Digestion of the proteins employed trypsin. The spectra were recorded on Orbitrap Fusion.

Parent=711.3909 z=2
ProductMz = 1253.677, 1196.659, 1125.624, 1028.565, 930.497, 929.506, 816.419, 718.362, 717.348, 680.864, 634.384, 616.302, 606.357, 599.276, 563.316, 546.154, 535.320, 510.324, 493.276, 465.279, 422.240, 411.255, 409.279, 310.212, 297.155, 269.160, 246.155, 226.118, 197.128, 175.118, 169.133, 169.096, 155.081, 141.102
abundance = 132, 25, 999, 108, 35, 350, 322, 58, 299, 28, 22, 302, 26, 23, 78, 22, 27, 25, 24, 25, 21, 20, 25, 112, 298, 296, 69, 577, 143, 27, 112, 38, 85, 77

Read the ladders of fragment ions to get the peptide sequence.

The uncharged mass of the precursor at m/z 711.3909 (2+) is 1420.767 Da.

The y ions, taken from the C-terminus, build up from water plus a proton (19.018):
y1 175.118: +156.100 = R
y2 246.155: +71.037 = A
y ion 616.302: +370.147 = unidentified residues
y ion 717.348: +101.046 = T
y ion 816.419: +99.071 = V
y ion 929.506: +113.087 = L/I
y ion 1028.565: +99.059 = V
y ion 1125.624: +97.059 = P
y ion 1196.659: +71.035 = A
y ion 1253.677: +57.018 = G
Remaining mass between the last y ion and MH+: 168.10 = maybe A + P; order not shown

From the N-terminus, the b series, with one proton (1.007) as its origin:
b2 169.096: +168.089 = maybe A + P; order not shown
b3 226.118: +57.022 = G
b4 297.155: +71.037 = A
b6 493.276: +196.121 = maybe P + V; order not shown
b7 606.357: +113.081 = L/I

Together the steps give [168.089]GAPVLVT[370.147]AR, with each open stretch written as its mass. Each L may be isoleucine.

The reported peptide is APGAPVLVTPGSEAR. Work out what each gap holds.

Gap 168.089 -> AP (168.090)
Gap 370.147 -> PGSE (370.149)
The peptide's calculated mass is 1420.767 Da.

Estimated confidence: confident
Peak identities:
- 1125.624: y(11)
- 226.118: b(3)
- 929.506: y(9)
- 816.419: y(8)
- 616.302: y(6)
- 717.348: y(7)
- 297.155: b(4)
- 269.160: a(4)
- 197.128: PV internal
- 1253.677: y(13)
- 169.133: PV-28 internal
- 310.212: PVL internal
- 1028.565: y(10)
- 155.081: PG internal
- 563.316: y(11)(2+)
- 141.102: a(2)
- 246.155: y(2)
- 169.096: b(2)
- 175.118: y(1)
- 535.320: PGAPVL internal
- 606.357: b(7)
- 1196.659: y(12)
- 409.279: PVLV internal
- 510.324: PVLVT internal
- 465.279: a(6)
- 493.276: b(6)
- 599.276: y(6)-17
- 422.240: PGAPV internal